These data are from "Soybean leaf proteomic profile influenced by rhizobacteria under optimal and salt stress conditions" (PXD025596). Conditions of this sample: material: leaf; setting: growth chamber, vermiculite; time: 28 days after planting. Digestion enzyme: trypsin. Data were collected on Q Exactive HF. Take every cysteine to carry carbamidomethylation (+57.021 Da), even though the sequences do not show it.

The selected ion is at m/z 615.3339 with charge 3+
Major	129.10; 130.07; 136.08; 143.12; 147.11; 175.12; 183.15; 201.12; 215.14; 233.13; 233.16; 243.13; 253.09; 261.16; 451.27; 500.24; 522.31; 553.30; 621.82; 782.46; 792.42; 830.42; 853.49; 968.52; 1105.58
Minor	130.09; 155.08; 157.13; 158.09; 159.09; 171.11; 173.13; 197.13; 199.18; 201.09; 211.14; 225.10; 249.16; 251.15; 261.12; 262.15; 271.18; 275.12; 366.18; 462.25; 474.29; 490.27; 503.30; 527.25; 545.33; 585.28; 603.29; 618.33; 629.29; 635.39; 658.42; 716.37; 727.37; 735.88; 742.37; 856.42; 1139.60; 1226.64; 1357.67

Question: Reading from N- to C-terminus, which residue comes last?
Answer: Arginine, i.e. R.

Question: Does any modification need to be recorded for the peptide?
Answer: No, there is none to report.

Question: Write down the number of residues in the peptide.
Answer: 15 residues long.

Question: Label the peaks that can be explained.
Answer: y1 +R (175.12); y3 +YL (451.27); y4 +A (522.31); y5 +I (635.39); y6 +F (782.46); y7 +A (853.49); y8 +D (968.52); y9 +H (1105.58); y9++ (553.30); y10++ +H (621.82); y11 +D (1357.67); y12++ +L (735.88); y13++ +I (792.42); b2 +LF (261.16); y1-NH3 (158.09); y2-NH3 (271.18); y12-NH3++ (727.37); a2 (233.16); DH-CO internal (225.10); DH internal (253.09); HH internal (275.12); LDH internal (366.18); imm Y (136.08)

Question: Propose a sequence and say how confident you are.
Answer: LFILDHHDAFIAYLR
Est. probability: 0.99

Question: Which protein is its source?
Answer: Lipoxygenase (LOX9, I1KH67), residues 431 to 445.

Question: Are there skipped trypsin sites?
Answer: It has none.